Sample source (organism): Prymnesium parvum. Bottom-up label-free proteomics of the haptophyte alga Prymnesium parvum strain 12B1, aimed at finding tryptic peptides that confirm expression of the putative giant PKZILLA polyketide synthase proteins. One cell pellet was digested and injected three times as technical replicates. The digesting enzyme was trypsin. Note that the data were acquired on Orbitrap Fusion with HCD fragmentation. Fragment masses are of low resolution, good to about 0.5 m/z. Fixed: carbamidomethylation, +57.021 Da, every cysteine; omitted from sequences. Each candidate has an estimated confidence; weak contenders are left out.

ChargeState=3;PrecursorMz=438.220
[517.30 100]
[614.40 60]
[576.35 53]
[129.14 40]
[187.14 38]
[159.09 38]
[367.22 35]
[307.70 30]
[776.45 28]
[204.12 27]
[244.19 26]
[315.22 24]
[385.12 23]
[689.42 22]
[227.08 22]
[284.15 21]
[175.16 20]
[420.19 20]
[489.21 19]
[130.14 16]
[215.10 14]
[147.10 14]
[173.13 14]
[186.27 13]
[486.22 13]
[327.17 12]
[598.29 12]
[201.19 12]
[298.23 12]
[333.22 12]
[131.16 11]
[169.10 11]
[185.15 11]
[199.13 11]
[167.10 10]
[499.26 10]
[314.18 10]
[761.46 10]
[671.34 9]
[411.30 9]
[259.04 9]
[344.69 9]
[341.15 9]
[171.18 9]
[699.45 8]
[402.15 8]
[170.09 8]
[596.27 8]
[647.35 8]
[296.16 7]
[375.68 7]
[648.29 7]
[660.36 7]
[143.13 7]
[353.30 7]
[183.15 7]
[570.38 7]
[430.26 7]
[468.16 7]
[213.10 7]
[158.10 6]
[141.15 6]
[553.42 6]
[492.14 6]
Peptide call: KWPEGTPPSEGK (0.99)
Modified residues: none
Molecular formula: C59H89N15O19
Monoisotopic mass: 1311.6459 Da
Share of listed intensity explained: 43%
Bond coverage: 8 of 11
Taxon: Prymnesium parvum
Precursor neutral mass: 1311.638 Da
Order not shown by the fragments: K1-W2, P3-G5
Explained peaks: 129.14 (y_1-H2O), 147.10 (y_1), 159.09 (Imm-W), 167.10 (y_3^2+), 187.14 (y_2-NH3), 204.12 (y_2), 307.70 (y_6^2+), 315.22 (b_2), 333.22 (y_3), 420.19 (y_4), 499.26 (y_5-H2O), 517.30 (y_5), 570.38 (a_5), 596.27 (y_6-H2O), 598.29 (b_5), 614.40 (y_6), 699.45 (b_6)